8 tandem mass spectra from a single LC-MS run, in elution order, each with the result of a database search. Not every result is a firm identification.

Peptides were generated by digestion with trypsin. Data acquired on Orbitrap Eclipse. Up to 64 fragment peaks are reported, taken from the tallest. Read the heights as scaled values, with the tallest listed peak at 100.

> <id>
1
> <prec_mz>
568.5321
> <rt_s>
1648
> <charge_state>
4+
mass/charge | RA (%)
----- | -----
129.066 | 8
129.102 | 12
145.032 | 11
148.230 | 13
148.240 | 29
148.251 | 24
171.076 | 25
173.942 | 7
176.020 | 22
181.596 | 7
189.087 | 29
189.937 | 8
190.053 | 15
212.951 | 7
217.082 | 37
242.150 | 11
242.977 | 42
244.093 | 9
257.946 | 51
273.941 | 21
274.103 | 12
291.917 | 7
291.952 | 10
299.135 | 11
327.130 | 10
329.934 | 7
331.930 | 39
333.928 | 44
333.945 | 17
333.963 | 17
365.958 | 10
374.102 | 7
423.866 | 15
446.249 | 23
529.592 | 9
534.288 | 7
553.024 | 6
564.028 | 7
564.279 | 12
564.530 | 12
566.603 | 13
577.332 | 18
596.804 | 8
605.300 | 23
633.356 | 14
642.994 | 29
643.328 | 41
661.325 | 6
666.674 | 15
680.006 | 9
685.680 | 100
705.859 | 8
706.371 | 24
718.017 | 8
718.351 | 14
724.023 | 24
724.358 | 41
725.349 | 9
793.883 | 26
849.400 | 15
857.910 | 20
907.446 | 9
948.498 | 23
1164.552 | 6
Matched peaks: no assignments
Possible peptides: not identified

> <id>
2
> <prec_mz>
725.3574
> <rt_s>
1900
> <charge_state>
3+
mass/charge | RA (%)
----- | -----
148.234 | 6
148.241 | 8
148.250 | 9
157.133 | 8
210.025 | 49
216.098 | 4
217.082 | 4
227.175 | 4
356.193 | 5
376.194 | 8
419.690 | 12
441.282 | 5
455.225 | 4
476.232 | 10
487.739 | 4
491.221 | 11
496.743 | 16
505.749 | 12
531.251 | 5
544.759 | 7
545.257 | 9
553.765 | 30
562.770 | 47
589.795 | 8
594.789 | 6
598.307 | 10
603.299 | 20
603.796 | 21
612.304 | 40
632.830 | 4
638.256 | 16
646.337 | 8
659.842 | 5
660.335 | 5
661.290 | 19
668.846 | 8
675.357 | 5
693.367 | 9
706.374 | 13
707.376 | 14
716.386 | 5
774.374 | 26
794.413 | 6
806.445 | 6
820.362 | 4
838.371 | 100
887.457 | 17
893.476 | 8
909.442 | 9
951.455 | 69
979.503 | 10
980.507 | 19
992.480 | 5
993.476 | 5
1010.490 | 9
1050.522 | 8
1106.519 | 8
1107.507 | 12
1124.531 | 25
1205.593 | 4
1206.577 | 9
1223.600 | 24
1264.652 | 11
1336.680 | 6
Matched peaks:
838.371 → b(7)
951.455 → b(8)
562.770 → y(8)^2+
612.304 → y(9)^2+
553.765 → y(8)-H2O^2+
1124.531 → y(8)
1223.600 → y(9)
603.796 → y(9)-NH3^2+
603.299 → y(9)-H2O^2+
1107.507 → y(8)-NH3
1206.577 → y(9)-NH3
1050.522 → b(9)
668.846 → y(10)^2+
1106.519 → y(8)-H2O
1336.680 → y(10)
660.335 → y(10)-NH3^2+
659.842 → y(10)-H2O^2+
820.362 → b(7)-H2O
1205.593 → y(9)-H2O
Possible peptides: {"MLYFAPDLVFNEYRMHK": "low"}

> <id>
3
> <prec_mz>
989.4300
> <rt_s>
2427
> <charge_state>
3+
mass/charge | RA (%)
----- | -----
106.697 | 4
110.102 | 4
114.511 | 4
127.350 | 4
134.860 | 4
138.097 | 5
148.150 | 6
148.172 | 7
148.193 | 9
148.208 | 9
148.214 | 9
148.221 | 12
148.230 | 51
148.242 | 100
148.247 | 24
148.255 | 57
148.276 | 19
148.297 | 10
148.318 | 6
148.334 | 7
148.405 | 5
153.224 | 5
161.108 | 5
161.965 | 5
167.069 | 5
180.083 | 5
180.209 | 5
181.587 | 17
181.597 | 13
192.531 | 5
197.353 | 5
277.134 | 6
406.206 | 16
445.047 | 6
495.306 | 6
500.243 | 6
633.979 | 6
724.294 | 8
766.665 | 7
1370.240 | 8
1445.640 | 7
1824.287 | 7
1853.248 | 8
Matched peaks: no assignments
Possible peptides: unknown

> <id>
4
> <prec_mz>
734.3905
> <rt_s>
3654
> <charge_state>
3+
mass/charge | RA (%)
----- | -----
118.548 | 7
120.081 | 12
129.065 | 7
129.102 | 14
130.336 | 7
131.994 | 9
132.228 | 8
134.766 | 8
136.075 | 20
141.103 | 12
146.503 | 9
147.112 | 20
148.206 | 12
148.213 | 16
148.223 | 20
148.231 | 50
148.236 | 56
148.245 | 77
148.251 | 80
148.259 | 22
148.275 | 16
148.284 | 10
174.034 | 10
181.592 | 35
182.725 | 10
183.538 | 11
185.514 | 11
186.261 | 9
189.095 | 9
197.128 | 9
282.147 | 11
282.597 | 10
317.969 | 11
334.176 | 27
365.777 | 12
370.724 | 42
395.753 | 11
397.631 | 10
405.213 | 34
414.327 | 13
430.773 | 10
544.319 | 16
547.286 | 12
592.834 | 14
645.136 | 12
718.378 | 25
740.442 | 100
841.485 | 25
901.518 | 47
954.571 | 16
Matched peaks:
740.442 → y(8)
370.724 → y(8)^2+
405.213 → b(4)
334.176 → b(3)
841.485 → y(9)
136.075 → imm. Y
544.319 → y(6)
954.571 → y(10)
Possible peptides: {"GIYAVGDNTGAVELTPVAVAAGR": "fairly high"}
Molecular formula: C96H157N27O32 | Theoretical neutral mass: 2200.1488 Da | Intensity explained: 26% | Bonds covered: 6 of 22 | Stretches of unproven order: G1-Y3, V5-E13, P16-V17, A18-R23

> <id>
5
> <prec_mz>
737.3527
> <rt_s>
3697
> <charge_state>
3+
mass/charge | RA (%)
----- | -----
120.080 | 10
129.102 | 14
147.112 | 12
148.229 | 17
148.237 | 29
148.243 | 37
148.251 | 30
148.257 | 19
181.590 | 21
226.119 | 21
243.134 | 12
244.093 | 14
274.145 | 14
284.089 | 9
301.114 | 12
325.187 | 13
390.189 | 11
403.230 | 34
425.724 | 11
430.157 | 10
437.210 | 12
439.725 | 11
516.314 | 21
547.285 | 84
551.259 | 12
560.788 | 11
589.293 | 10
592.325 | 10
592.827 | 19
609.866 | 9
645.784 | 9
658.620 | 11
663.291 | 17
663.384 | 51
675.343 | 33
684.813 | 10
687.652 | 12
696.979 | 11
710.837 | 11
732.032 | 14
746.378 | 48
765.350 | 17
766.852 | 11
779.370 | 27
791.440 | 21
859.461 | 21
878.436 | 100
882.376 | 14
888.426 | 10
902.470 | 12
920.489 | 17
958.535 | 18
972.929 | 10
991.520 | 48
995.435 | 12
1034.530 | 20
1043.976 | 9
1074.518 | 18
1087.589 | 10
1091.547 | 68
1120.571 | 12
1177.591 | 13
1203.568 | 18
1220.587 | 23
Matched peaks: no assignments
Possible peptides: no confident match

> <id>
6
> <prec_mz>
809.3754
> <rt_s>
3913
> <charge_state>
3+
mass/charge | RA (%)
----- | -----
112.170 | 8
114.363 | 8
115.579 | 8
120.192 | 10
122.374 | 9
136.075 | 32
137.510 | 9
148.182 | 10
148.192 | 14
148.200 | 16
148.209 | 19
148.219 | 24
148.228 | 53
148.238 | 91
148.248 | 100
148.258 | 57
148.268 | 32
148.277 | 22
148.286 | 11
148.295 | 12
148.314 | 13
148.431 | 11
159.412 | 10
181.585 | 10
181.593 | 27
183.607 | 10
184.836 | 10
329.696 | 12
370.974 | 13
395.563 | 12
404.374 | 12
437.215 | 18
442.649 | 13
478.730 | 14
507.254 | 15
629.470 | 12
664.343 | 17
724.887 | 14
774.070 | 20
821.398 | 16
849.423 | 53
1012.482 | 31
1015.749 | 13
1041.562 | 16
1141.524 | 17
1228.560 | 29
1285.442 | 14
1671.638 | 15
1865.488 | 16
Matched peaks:
849.423 → y(7)
136.075 → imm. Y
1012.482 → y(8)
1228.560 → y(10)
437.215 → y(3)
1141.524 → y(9)
664.343 → y(5)
Possible peptides: {"EIQTAYLESYSEYGQNIFDR": "fairly high"}
Molecular formula: C108H156N26O38 | Theoretical neutral mass: 2425.1074 Da | Intensity explained: 19% | Bonds covered: 6 of 19 | Stretches of unproven order: E1-Y10, G14-Q15, N16-I17, F18-R20

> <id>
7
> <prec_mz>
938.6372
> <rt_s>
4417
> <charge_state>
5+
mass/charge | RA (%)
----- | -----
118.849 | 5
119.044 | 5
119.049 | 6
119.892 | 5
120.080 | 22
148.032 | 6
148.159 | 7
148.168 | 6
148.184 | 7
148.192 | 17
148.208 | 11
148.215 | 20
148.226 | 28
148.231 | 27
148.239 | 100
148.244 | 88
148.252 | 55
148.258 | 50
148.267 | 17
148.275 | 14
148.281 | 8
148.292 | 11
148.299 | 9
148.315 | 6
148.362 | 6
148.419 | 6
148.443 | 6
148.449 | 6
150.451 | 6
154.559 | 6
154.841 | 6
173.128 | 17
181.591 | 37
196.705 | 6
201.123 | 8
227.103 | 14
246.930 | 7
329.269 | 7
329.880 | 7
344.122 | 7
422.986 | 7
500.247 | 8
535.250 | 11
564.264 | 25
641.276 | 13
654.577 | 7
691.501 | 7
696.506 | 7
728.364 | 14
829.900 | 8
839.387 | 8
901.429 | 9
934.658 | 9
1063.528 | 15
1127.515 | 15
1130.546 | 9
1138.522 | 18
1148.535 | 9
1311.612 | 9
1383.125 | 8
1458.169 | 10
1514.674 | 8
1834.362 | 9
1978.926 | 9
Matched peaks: no assignments
Possible peptides: unidentified

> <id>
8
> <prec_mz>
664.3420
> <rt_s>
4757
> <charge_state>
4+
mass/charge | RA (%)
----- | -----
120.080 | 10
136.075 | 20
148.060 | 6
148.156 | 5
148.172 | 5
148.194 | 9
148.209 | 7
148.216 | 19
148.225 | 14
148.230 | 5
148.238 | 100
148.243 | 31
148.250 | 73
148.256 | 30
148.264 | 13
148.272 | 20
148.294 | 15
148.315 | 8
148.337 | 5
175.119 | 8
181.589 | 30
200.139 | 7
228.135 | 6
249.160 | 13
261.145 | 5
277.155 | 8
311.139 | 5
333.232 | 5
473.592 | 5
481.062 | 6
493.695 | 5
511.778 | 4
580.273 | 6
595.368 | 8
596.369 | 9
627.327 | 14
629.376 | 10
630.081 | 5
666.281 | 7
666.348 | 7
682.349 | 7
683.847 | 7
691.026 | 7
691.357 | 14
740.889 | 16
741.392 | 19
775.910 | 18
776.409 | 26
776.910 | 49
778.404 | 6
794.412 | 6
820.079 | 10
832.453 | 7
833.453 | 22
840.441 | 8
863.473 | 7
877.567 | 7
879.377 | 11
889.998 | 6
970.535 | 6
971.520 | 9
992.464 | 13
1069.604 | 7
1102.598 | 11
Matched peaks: no assignments
Possible peptides: no peptide assigned